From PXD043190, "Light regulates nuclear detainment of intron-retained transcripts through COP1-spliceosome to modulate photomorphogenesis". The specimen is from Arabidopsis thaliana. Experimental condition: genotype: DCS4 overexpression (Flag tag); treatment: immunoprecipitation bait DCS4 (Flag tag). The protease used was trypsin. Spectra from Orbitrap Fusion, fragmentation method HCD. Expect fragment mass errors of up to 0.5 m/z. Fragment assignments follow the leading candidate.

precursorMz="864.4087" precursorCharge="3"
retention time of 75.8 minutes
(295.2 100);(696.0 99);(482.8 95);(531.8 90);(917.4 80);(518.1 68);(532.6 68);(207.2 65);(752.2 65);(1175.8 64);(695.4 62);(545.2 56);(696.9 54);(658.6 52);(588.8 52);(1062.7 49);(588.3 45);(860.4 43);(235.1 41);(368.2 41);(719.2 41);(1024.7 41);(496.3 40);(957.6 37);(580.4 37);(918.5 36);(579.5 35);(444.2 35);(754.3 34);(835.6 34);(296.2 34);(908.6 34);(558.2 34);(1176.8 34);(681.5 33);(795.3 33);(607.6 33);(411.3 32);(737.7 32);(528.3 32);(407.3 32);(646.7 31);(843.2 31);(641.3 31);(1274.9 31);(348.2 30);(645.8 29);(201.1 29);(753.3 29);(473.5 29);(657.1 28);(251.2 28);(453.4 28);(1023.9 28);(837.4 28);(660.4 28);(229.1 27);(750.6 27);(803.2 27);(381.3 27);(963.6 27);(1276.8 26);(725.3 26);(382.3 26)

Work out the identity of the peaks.
295.2 y2 +FE; 545.2 y4 +YS; 660.4 y5 +D; 368.2 b3 +DHD; 496.3 b4 +K; 963.6 b8; 1062.7 b9 +V; 531.8 b9^2+; 1175.8 b10 +I; 1274.9 b11 +V; 695.4 b12^2+ +D; 752.2 b13^2+ +L; 860.4 b15^2+ +TD; 917.4 b17^2+ +GG; 1023.9 b19^2+ +VD; 737.7 b20^3+ +Y; 473.5 b8-18^2+; 1176.8 b10 isotope

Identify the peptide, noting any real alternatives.
DHDKPIQEVIVDLTDGGVDYSFE
Estimated probability: 0.99
Alternative assignments: none close

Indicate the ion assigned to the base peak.
At m/z 295.2 the ion is y2, which denotes the last 2 residues (FE), charge 1+.